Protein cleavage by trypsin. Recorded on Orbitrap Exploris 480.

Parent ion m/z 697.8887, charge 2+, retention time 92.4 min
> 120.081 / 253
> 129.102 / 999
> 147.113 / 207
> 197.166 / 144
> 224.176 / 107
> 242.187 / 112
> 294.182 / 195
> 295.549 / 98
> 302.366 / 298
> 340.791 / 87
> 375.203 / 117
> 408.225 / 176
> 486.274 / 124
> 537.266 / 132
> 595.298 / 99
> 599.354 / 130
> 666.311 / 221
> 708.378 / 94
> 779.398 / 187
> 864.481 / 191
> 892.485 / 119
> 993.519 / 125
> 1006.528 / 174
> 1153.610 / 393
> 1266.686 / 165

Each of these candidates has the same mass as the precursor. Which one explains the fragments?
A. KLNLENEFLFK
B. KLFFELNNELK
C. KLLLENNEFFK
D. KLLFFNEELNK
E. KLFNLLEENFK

Candidate E.

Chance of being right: 99%
Identified fragments: 120.081 imm. F, 129.102 y1-H2O, 147.113 y1, 224.176 b2-H2O, 242.187 b2, 294.182 y2, 375.203 int. LFN, 408.225 y3, 486.274 b4-NH3, 537.266 y4, 599.354 b5-NH3, 666.311 y5, 779.398 y6, 892.485 y7, 1006.528 y8, 1153.610 y9, 1266.686 y10